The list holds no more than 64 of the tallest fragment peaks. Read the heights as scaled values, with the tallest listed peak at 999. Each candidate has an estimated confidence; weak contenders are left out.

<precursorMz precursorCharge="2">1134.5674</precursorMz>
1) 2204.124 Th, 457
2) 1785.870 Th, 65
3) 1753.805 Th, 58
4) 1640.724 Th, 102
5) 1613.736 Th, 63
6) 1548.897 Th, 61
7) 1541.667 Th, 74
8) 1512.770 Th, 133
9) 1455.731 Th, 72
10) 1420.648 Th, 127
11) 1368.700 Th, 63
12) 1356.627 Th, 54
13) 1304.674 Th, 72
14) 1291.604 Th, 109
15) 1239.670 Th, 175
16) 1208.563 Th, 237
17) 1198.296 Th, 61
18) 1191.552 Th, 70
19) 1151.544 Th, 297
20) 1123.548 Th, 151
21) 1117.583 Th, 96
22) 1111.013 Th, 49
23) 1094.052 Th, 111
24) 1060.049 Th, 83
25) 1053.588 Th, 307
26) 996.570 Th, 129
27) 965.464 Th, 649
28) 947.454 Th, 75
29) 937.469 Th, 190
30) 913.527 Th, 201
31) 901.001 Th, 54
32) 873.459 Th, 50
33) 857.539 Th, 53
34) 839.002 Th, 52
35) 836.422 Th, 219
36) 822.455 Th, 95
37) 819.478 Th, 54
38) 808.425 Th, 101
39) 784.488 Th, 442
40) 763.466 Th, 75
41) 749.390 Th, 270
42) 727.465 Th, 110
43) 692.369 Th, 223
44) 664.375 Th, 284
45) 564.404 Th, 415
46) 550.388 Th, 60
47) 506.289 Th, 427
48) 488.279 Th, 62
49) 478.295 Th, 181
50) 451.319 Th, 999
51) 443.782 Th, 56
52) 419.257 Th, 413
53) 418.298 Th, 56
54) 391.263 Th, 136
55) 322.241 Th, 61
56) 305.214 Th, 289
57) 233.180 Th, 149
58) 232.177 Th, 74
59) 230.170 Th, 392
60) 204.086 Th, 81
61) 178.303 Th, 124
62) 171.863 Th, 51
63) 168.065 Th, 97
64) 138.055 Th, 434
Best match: [TMTpro]-NSWGSEWGM[Oxidation]EGYIK[TMTpro], probability 99%
Modified residues: a TMTpro tag on the N-terminus, oxidation on M9 and a TMTpro tag on K14
Chemical formula: C90[13C]14H152N20[15N]4O30S
Calculated mass: 2267.1178 Da
Precursor mass error: +1.1 ppm
Cleavages seen: 13 of 13
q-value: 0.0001
Fragment annotation: y1 at 451.319, y2 at 564.404, y3 at 727.465, y4 at 784.488, y5 at 913.527, y7 at 1117.583, b1 at 419.257, b2 at 506.289, b3 at 692.369, b4 at 749.390, b5 at 836.422, b6 at 965.464, b7 at 1151.544, b8 at 1208.563, b11 at 1541.667, y6-CH4SO at 996.570, y7-CH4SO at 1053.588, y8-CH4SO at 1239.670, y11-CH4SO at 1512.770, y13-CH4SO at 1785.870, b2-H2O at 488.279, b6-H2O at 947.454, b9-CH4SO at 1291.604, b10-CH4SO at 1420.648, b12-CH4SO at 1640.724, b13-CH4SO at 1753.805, a1 at 391.263, a2 at 478.295, a3 at 664.375, a5 at 808.425, a6 at 937.469, a7 at 1123.548, whole tag at 305.214

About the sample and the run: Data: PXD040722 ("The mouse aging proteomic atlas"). Sample species: Mus musculus. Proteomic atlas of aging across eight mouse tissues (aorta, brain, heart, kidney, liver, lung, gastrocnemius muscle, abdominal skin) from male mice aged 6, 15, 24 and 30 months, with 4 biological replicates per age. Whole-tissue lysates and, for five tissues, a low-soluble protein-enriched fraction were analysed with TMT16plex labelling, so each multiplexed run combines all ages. Recorded for this sample: strain: C57BL/6J; genotype: wild type; mixed in run: ages 6, 15, 24 and 30 months. Protein cleavage by trypsin. Mass spectrometer used: Orbitrap Fusion Lumos.